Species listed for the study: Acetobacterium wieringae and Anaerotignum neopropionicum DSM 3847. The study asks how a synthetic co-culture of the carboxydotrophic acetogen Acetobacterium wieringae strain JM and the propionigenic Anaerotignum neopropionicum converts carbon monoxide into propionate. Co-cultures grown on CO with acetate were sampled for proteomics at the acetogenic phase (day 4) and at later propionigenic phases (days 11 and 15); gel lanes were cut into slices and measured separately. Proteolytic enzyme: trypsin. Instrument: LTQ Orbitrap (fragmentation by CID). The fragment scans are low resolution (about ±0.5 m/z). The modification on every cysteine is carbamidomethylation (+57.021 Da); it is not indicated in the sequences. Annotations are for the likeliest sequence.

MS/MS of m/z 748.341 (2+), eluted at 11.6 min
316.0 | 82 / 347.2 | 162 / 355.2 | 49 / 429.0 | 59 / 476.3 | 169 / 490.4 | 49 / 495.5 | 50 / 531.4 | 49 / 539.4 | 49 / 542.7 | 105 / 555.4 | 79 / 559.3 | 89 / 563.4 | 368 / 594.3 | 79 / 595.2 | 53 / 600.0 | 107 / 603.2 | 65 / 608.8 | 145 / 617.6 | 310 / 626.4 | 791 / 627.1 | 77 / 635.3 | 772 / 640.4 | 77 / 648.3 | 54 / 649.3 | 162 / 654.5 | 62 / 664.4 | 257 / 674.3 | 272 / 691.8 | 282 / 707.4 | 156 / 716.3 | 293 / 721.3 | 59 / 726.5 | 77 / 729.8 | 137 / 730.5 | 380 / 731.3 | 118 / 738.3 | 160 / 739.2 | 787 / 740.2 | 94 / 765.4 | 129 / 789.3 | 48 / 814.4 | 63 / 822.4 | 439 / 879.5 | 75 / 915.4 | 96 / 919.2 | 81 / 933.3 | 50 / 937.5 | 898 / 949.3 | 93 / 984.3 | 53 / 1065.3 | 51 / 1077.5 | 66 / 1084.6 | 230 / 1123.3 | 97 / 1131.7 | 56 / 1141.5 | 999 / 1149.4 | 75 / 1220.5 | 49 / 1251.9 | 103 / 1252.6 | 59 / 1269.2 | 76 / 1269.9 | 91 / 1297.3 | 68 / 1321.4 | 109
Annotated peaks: 347.2 (y3 +GDR); 476.3 (y4 +E); 563.4 (y5 +S); 664.4 (y6 +T); 765.4 (y7 +T); 822.4 (y8 +G); 937.5 (y9 +N(deam)); 1084.6 (y10 +M(ox)); 542.7 (y10^2+); 1141.5 (y11 +G); 635.3 (y12^2+ +Q); 691.8 (y13^2+ +L); 355.2 (b3 +ILQ); 559.3 (b5 +GM(ox)); 674.3 (b6 +N(deam)); 1252.6 (y12-NH3); 626.4 (y12-H2O^2+); 814.4 (b8-H2O); 1131.7 (b11-H2O); 531.4 (a5); 739.2 (precursor-H2O^2+)
Putative peptide: ILQGM(ox)N(deam)GTTSEGDR
Match confidence: 0.99
Modifications: oxidation on M5 and deamidation on N6
Chemical formula: C58H98N18O26S
Share of listed intensity explained: 62%
From protein: Flagellin N-terminal domain-containing protein (FXB42_08720, A0A5D0WQ52)
Position in protein: 94-107
Species: Acetobacterium wieringae